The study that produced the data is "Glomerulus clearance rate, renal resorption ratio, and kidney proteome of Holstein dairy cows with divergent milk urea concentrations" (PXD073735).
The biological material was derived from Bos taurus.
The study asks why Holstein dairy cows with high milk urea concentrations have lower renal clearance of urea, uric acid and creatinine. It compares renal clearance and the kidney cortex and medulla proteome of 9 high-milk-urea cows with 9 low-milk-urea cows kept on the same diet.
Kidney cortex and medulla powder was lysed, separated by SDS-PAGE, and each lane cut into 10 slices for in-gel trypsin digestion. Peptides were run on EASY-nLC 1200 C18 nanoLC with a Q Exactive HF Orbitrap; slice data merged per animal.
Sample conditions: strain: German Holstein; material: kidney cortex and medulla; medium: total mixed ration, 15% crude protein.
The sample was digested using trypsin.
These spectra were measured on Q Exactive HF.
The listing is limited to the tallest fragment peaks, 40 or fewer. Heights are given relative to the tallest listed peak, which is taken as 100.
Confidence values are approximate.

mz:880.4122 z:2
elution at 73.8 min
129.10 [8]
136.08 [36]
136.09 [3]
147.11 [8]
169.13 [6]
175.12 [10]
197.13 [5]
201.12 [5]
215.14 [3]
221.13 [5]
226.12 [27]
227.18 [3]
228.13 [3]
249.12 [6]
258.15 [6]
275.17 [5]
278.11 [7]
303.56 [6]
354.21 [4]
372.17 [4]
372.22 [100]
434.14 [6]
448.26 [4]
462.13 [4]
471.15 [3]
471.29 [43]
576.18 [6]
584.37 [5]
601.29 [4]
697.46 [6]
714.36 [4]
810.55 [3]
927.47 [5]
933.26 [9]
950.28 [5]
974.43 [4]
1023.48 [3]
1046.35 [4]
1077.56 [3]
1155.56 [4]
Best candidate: C(triox)FYNSDGDLLIVPQK
Confidence in the match: fairly confident, 85%
Modified residues: trioxidation on C1 | Precursor mass error: -2.0 ppm | Cleavages seen: 9 of 14 | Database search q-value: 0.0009 | Protein: Homogentisate 1,2-dioxygenase (HGD, A0A3Q1N7G4) | Protein positions: 213-227 | Observed mass: 1758.810 Da
Explained peaks: 147.11 -> y1, 275.17 -> y2, 372.22 -> y3, 471.29 -> y4, 584.37 -> y5, 697.46 -> y6, 810.55 -> y7, 462.13 -> b3, 576.18 -> b4, 950.28 -> b8, 129.10 -> y1-18, 258.15 -> y2-17, 354.21 -> y3-18, 933.26 -> b8-17, 1046.35 -> b9-17, 434.14 -> a3, 169.13 -> internal VP-28, 197.13 -> internal VP, 226.12 -> internal PQ, 227.18 -> internal LL, 278.11 -> internal YN, 136.08 -> Imm-Y